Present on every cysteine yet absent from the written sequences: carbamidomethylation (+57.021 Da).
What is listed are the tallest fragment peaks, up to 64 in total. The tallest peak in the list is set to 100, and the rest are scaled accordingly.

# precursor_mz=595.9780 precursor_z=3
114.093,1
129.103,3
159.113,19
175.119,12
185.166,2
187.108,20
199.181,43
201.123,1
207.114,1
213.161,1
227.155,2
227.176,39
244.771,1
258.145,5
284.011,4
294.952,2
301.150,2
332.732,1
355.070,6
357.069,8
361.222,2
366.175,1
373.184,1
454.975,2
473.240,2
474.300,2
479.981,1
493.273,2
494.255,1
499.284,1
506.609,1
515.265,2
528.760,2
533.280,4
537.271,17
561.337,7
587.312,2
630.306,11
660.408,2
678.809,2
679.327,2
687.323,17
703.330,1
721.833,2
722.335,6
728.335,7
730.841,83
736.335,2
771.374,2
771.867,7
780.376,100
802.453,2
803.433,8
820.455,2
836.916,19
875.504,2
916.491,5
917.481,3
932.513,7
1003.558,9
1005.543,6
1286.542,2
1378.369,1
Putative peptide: LLVSNAN(deam)QTVPDRSDR (95%)
Formula: C73H124N24O28
Theoretical neutral mass: 1784.9017 Da
Backbone bonds with an ion: 10 of 15
From protein: E3 ubiquitin-protein ligase RNF146 (RNF146, Q9NTX7)
Residues: 313-328
Organism: Homo sapiens
Observed mass: 1784.912 Da
Order taken from the database: A6-N7, T9-V10, P11-D12, R13-D15
What each peak is:
y1 175.119
y4 533.280
y6^2+ 373.184
y8^2+ 473.240
y9^2+ 537.271
y11^2+ 630.306
y12^2+ 687.323
y13^2+ 730.841
y14^2+ 780.376
y15^2+ 836.916
b2 227.176
y4-18 515.265
y6-17 728.335
y9-17^2+ 528.760
y12-17^2+ 678.809
y13-18^2+ 721.833
y13-17^2+ 722.335
y14-18^2+ 771.374
y14-17^2+ 771.867
a2 199.181
internal-VS-28 159.113
internal-LV-28 185.166
internal-VS 187.108
internal-TV 201.123
internal-LV 213.161
internal-VSN 301.150

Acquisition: The sample derives from Homo sapiens. The enzyme used for digestion was trypsin. Fragmentation method: HCD.